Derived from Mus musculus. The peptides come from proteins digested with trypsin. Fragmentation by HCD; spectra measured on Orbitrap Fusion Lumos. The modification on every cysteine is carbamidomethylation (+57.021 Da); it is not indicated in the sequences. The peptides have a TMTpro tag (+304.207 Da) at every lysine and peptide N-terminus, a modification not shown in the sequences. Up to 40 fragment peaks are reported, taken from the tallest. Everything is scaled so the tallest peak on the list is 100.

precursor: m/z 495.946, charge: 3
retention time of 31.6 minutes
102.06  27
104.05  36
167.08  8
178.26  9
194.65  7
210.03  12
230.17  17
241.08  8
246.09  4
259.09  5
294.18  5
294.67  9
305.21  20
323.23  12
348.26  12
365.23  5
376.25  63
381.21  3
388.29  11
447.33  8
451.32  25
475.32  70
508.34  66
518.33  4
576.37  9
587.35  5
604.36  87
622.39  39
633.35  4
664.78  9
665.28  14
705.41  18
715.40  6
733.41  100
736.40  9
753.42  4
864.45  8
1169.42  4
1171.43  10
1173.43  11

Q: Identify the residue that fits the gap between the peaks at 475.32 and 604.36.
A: The distance between the peaks is 129.04, which fits the residue mass of glutamate (E), 129.04.

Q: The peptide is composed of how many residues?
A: It has 8 residues.

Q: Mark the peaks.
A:
ion	m/z
y1	451.32
y2	508.34
y3	622.39
y4	753.42
b1	376.25
b2	475.32
b3	604.36
b4	733.41
b5	864.45
y4-NH3	736.40
b4-H2O	715.40
a1	348.26
a2	447.33
a3	576.37
a4	705.41
int(EE-H2O)	241.08
int(MN)	246.09
int(EE)	259.09
immonium E	102.06
immonium M	104.05
cleaved tag	305.21

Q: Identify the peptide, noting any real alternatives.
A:
- AVEEMNGK 0.99

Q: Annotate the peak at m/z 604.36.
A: At m/z 604.36: b3, corresponding to the first 3 residues (AVE), charge 1+.